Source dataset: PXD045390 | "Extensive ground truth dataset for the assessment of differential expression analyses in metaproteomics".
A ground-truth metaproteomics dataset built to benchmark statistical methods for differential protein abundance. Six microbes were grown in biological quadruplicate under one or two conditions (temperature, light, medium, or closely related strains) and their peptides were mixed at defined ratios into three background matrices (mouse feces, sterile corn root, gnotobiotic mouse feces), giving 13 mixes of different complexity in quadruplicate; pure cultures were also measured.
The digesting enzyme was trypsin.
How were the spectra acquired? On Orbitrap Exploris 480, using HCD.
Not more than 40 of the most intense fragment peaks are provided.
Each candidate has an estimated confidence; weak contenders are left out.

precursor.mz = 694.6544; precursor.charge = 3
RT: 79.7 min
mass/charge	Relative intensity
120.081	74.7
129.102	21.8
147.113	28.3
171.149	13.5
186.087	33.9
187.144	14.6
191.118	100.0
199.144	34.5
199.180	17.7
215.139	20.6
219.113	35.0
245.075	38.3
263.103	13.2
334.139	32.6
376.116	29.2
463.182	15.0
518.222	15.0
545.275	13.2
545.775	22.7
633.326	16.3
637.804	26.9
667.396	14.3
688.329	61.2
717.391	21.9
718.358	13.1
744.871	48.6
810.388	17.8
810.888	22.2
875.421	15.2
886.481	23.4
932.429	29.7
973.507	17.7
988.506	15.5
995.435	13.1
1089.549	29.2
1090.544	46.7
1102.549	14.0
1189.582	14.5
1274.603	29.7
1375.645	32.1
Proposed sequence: AFDEMITGDESPRPPYEK (very high, 99%)
Mods: none
Precursor mass error: +0.1 ppm
Bond coverage: 11 of 17
Observed mass: 2080.941 Da
Fragment matches: 147.113 = y1, 633.326 = y5, 886.481 = y7, 973.507 = y8, 1102.549 = y9, 1274.603 = y11, 637.804 = y11^2+, 1375.645 = y12, 688.329 = y12^2+, 744.871 = y13^2+, 810.388 = y14^2+, 932.429 = y16^2+, 219.113 = b2, 334.139 = b3, 463.182 = b4, 129.102 = y1-H2O, 191.118 = a2, 187.144 = internal IT-CO, 215.139 = internal IT, 245.075 = internal DE, 263.103 = internal FD, 376.116 = internal DEM, 120.081 = Imm-F, 810.888 = y14^2+ 13C